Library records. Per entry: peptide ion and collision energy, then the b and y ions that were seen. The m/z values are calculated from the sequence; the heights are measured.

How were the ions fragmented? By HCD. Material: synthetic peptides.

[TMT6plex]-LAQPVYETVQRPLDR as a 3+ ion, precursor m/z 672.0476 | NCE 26
175.119 79 y1
290.146 2 y2
343.254 11 b1
414.291 6 b2
492.783 33 y8²⁺
500.283 12 y4
542.350 25 b3
557.304 4 y9²⁺
638.836 2 y10²⁺
656.384 2 y5
736.896 13 y12²⁺
738.471 15 b5
757.930 12 b11²⁺
800.926 5 y13²⁺
836.444 22 y14²⁺
862.998 3 b13²⁺
883.511 1 y7
901.534 4 b6
920.512 100 b14²⁺
1030.577 11 b7
1113.601 2 y9
1131.625 2 b8

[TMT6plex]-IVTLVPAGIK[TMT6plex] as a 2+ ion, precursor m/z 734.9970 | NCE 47
343.254 100 b1
376.276 50 y1
442.323 49 b2
489.360 7 y2
543.370 67 b3
546.381 17 y3
617.418 9 y4
656.454 23 b4
714.471 36 y5
755.523 6 b5
813.540 3 y6

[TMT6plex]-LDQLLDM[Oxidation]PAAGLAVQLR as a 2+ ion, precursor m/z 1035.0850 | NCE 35
175.119 20 y1
288.203 4 y2
343.254 26 b1
416.262 5 y3
458.281 82 b2
498.303 2 y10²⁺
515.330 4 y4
586.340 46 b3
699.424 45 b4
756.473 10 y7
812.508 29 b5
827.510 8 y8
898.547 7 y9
927.535 100 b6
995.600 49 y10
1074.570 11 b7
1142.635 15 y11
1242.660 3 b9
1257.662 4 y12
1313.697 1 b10
1370.746 5 y13
1483.830 3 y14
1554.840 1 b13
1611.889 3 y15
1726.916 2 y16
1895.051 1 b16

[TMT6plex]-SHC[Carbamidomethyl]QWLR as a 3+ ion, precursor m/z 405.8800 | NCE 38
175.119 100 y1
227.634 26 b2²⁺
288.203 51 y2
307.650 12 b3²⁺
317.202 95 b1
371.679 8 b4²⁺
450.219 4 y6²⁺
454.261 80 b2
474.282 55 y3
602.341 28 y4
614.292 8 b3
742.350 3 b4
762.372 23 y5

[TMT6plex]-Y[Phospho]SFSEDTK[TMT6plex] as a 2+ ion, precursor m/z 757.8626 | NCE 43
376.276 41 y1
473.200 52 b1
477.323 100 y2
560.232 28 b2
592.350 23 y3
707.300 16 b3
721.393 9 y4
794.332 8 b4
808.425 15 y5
923.375 11 b5
955.493 5 y6
1038.402 31 b6
1042.525 11 y7
1139.450 2 b7

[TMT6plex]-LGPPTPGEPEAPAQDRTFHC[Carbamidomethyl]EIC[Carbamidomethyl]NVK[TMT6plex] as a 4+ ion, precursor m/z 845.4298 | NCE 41
343.254 37 b1
376.276 58 y1
400.276 100 b2
475.344 22 y2
497.328 24 b3
589.387 27 y3
695.429 97 b5
749.418 45 y4
846.929 18 y11²⁺
849.503 13 b7
862.502 16 y5
904.443 2 y12²⁺
968.472 4 y13²⁺
978.546 39 b8
991.544 9 y6
1003.991 5 y14²⁺
1046.039 2 b18²⁺
1052.517 45 y15²⁺
1088.036 18 y16²⁺
1151.575 10 y7
1152.557 11 y17²⁺
1201.083 22 y18²⁺
1204.641 6 b10
1275.678 2 b11
1288.634 5 y8
1342.642 2 y21²⁺

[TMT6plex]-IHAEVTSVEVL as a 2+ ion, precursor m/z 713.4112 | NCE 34
132.102 11 y1
231.170 23 y2
343.254 7 b1
390.234 100 b5²⁺
440.758 64 b6²⁺
480.313 16 b2
484.274 77 b7²⁺
533.808 9 b8²⁺
551.350 11 b3
598.330 68 b9²⁺
680.393 36 b4
779.461 32 b5
880.509 14 b6
967.541 11 b7
1066.609 7 b8
1195.652 18 b9

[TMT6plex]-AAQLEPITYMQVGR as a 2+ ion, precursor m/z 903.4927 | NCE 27
175.119 20 y1
232.140 6 y2
301.207 55 b1
331.209 5 y3
372.244 40 b2
459.267 6 y4
500.303 52 b3
590.308 5 y5
613.387 42 b4
742.430 100 b5
753.371 6 y6
839.482 16 b6
854.419 6 y7
952.567 12 b7
1053.614 6 b8
1064.556 63 y9
1193.598 19 y10
1306.682 13 y11
1505.778 6 y13

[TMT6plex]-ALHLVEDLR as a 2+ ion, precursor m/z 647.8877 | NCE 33
175.119 13 y1
288.203 100 y2
301.207 11 b1
332.721 2 b4²⁺
382.255 1 b5²⁺
403.230 4 y3
414.291 13 b2
446.776 1 b6²⁺
504.290 13 b7²⁺
551.350 19 b3
631.341 2 y5
664.434 14 b4
744.425 4 y6
763.503 8 b5
881.484 10 y7
892.545 7 b6
994.568 7 y8
1007.572 53 b7
1120.656 3 b8

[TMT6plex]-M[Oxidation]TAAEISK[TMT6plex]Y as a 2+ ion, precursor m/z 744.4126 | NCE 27
377.206 48 b1
478.253 18 b2
539.339 27 y2
549.290 29 b3
556.313 17 y8²⁺
620.328 21 b4
626.371 59 y3
653.876 100 b8²⁺
739.455 73 y4
749.370 54 b5
862.454 31 b6
868.498 41 y5
939.535 58 y6
949.486 14 b7
1010.572 96 y7
1111.620 85 y8

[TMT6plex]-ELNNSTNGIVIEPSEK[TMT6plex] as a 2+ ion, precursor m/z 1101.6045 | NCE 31
359.213 18 b1
376.276 25 y1
472.297 13 b2
505.318 6 y2
586.340 7 b3
689.403 100 y4
700.383 11 b4
787.415 6 b5
818.446 29 y5
888.462 6 b6
931.530 18 y6
1002.505 7 b7
1030.598 31 y7
1059.527 7 b8
1172.611 29 b9
1271.679 24 b10
1314.747 6 y10
1384.763 20 b11
1513.806 35 b12

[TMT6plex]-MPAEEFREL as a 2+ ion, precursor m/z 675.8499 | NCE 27
132.102 1 y1
261.145 2 y2
361.211 100 b1
495.748 3 y8²⁺
529.301 3 b3
545.781 32 b7²⁺
564.314 56 y4
610.303 23 b8²⁺
658.343 19 b4
693.357 15 y5
787.386 48 b5
822.399 2 y6
934.454 5 b6
990.489 64 y8